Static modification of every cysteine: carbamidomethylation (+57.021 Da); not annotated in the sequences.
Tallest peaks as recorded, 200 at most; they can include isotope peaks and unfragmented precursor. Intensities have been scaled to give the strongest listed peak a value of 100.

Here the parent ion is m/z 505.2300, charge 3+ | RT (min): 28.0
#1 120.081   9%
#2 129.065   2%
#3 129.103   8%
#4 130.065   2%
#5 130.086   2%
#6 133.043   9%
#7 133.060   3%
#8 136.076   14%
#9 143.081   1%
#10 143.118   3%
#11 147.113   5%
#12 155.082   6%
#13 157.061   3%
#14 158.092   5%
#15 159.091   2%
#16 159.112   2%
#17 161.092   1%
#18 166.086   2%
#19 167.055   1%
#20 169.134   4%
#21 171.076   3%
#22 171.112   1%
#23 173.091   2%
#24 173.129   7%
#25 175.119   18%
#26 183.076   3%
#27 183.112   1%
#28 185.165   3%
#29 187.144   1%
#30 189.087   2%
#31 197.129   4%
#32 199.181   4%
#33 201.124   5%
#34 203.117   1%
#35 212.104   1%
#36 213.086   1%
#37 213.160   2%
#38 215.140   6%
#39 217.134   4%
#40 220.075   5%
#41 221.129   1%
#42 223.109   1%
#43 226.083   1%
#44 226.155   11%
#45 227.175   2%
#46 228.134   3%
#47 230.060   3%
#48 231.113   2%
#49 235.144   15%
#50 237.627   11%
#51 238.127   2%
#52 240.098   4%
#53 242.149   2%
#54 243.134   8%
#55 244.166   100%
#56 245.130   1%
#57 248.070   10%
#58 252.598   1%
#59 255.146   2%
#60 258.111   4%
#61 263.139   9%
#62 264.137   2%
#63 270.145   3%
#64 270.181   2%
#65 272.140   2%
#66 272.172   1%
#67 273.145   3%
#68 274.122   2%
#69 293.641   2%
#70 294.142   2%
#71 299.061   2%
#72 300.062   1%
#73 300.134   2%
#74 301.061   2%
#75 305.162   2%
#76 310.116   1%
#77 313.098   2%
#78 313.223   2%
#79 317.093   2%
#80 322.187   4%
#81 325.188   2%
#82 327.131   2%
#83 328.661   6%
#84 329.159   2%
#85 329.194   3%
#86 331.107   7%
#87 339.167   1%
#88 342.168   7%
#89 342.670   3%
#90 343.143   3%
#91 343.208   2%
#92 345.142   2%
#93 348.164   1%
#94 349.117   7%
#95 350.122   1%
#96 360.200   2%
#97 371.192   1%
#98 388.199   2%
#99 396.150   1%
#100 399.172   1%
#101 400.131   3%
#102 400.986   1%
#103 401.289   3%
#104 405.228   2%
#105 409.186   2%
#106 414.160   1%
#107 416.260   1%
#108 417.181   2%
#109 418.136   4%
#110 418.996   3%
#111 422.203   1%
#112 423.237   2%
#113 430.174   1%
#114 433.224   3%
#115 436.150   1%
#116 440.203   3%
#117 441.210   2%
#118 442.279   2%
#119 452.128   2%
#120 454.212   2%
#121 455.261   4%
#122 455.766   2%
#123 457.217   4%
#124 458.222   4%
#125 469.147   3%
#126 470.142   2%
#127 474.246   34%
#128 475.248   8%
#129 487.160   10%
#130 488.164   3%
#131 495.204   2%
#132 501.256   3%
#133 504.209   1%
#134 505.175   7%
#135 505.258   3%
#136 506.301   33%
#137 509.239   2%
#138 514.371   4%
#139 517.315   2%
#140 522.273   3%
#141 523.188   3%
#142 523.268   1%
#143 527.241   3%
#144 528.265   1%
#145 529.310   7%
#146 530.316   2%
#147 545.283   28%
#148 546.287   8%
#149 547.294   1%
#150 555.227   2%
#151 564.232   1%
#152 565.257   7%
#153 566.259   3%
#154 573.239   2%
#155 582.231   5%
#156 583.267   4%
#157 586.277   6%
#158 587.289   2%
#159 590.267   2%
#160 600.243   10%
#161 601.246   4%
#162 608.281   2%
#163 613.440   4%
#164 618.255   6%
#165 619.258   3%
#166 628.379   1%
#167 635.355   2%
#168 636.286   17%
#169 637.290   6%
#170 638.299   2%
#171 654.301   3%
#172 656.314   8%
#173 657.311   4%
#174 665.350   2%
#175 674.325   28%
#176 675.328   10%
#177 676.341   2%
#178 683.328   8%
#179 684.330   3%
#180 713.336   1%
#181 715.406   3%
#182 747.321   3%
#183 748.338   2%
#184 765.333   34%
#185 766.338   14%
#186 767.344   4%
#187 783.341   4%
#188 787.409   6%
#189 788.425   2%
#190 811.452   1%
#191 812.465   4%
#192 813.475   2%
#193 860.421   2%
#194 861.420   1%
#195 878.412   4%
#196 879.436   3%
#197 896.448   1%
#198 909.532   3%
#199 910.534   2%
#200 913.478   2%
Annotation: none
Candidate sequences: unknown
Measured neutral mass: 1512.668 Da

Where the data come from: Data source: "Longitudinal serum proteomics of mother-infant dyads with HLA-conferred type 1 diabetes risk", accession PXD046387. Origin (species): Homo sapiens. Conditions of this sample: material: cord blood serum; clinical group: HLA-conferred type 1 diabetes risk; time: birth. Proteins were proteolysed with trypsin. Instrument: Q Exactive HF; fragmentation: HCD.